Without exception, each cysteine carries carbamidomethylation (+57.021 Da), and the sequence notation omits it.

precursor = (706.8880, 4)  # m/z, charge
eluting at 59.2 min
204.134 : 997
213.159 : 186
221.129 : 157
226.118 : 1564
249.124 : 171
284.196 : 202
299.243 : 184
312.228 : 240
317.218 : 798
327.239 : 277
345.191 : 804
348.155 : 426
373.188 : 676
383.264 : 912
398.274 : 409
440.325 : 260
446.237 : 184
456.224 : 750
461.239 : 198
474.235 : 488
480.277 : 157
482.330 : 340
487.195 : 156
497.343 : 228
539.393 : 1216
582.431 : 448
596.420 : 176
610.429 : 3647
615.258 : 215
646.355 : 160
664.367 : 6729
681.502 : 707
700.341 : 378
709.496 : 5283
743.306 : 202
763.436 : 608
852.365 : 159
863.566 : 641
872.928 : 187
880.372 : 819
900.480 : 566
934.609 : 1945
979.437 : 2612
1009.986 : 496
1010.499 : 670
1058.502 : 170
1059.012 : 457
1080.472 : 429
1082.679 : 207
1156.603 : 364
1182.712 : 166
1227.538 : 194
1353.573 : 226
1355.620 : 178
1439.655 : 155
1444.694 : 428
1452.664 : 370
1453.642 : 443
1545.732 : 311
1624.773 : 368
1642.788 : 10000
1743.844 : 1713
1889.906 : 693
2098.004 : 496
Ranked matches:
- KVVLVAVPGAFTPTCQQQHVPSYLGK - 0.99
Modifications: only the fixed ones | Chemical formula: C129H206N34O35S | Theoretical neutral mass: 2823.5106 Da | Explained intensity: 80% | Bond coverage: 19 of 25 | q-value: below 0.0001 | Species: Sordaria macrospora | Residues the ladder does not order: K1-V3, C15-Q16, P21-S22, G25-K26
Peak annotations: [(204.13, "y2"), (213.16, "int. VL"), (221.13, "int. FT-CO"), (226.12, "int. PGA"), (249.12, "int. FT"), (284.20, "int. LVA"), (299.24, "a3"), (312.23, "int. VVL"), (317.22, "y3"), (327.24, "b3"), (348.16, "int. PSY"), (373.19, "int. PGAF"), (383.26, "int. VLVA"), (440.33, "b4"), (461.24, "int. PSYL"), (474.24, "int. PGAFT"), (480.28, "y4"), (487.20, "int. PTCQ"), (539.39, "b5"), (582.43, "a6"), (610.43, "b6"), (615.26, "int. PTCQQ"), (646.36, "y6-H2O"), (664.37, "y6"), (681.50, "a7"), (709.50, "b7"), (763.44, "y7"), (863.57, "b9"), (900.48, "y8"), (934.61, "b10"), (1009.99, "y18++"), (1058.50, "y19++"), (1156.60, "y10"), (1182.71, "b12"), (1444.69, "y12"), (1545.73, "y13"), (1624.77, "y14-H2O"), (1642.79, "y14"), (1743.84, "y15"), (2098.00, "y19-H2O")]

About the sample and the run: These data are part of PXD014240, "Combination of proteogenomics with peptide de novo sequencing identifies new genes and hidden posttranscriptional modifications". The biological source of the sample is Sordaria macrospora. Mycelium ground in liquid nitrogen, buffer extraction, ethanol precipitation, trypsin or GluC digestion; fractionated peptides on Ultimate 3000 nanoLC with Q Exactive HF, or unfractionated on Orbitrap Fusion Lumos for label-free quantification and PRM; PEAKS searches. Experimental condition: strain: R19027 (wild type); genotype: wild type; genome: PRJNA391581; material: mycelium; time: 7 days; medium: BMM liquid medium; method: trypsin digestion, pH 8. Protein digestion was performed with trypsin.